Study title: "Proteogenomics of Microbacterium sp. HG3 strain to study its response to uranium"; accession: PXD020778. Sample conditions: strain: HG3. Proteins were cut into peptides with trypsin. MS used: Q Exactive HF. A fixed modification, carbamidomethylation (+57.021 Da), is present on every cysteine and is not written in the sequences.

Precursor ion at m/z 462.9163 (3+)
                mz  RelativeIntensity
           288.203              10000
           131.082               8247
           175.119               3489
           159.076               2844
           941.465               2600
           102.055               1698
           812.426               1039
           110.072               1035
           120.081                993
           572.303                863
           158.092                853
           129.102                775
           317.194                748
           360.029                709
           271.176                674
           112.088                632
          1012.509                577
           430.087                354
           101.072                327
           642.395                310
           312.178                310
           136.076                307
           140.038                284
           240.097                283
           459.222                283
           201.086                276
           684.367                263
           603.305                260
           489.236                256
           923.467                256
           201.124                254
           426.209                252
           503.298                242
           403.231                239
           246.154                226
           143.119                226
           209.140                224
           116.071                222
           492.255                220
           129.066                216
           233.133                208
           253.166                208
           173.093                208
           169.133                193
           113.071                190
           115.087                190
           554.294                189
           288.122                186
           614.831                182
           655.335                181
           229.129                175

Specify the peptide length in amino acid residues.
12 amino acid residues.

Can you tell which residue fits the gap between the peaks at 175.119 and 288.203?
The residue mass of leucine or isoleucine (L/I) is 113.084, which matches the gap of 113.084.

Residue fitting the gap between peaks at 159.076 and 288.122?
The difference is 129.046, which corresponds to glutamate (E), residue mass 129.043.

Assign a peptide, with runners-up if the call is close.
SAEQLRVEADLR
Conf.: 0.99

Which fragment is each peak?
101.07 (imm(Q)); 102.06 (imm(E)); 112.09 (imm(R-17)); 131.08 (a2); 158.09 (y1-17); 159.08 (b2); 173.09 (int. AE-28); 175.12 (y1); 201.09 (int. AE); 271.18 (y2-17); 288.12 (b3); 288.20 (y2); 403.23 (y3); 603.31 (y5); 614.83 (y10^2); 684.37 (y6-18)

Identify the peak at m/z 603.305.
m/z 603.305 corresponds to y5, i.e. the last 5 residues (EADLR), charge 1+.

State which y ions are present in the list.
y1, y2, y3, y5 and y10.

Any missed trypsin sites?
Cleavage was missed after R6, for a total of 1.

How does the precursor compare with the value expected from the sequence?
Against the calculated m/z of 462.9160, the error is +0.6 ppm.